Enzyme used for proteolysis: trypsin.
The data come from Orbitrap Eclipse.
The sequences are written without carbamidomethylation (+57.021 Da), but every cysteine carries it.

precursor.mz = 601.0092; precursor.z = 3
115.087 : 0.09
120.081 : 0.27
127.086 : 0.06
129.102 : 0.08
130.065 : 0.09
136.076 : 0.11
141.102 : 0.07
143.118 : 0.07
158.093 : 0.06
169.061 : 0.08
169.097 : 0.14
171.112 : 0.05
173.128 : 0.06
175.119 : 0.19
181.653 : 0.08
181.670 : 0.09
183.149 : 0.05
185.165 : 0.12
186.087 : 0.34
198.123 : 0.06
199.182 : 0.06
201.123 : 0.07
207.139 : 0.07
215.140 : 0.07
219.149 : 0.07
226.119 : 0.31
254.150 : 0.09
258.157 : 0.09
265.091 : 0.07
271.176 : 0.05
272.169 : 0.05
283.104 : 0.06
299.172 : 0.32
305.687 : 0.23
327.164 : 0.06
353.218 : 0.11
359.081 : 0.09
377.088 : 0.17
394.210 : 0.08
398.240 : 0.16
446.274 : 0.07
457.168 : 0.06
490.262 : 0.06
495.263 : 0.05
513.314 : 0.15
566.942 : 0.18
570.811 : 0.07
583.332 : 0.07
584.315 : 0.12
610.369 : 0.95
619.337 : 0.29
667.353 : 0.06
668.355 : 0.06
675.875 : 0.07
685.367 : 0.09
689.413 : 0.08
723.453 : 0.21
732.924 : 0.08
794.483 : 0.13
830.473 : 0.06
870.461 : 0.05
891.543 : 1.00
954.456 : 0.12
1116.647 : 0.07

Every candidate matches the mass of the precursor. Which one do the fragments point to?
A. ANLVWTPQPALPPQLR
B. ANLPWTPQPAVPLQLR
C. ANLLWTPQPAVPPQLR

It is A, ANLVWTPQPALPPQLR. A count of matched b and y ions gives 14 for A, 4 for B and 6 for C.

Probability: 99%
Ion assignments: [(141.102, "internal-PA-CO"), (158.093, "a2+"), (169.061, "b2-NH3+"), (169.097, "internal-PA"), (175.119, "y1+"), (186.087, "b2+"), (198.123, "internal-PQ-CO"), (226.119, "internal-PQ"), (271.176, "a3+"), (299.172, "b3+"), (305.687, "y5++"), (327.164, "internal-TPQ"), (394.210, "internal-PQPA"), (398.240, "b4+"), (446.274, "y8++"), (513.314, "y4+"), (584.315, "b5+"), (610.369, "y5+"), (667.353, "b6-H2O+"), (685.367, "b6+"), (723.453, "y6+"), (794.483, "y7+"), (891.543, "y8+"), (1116.647, "y10+")]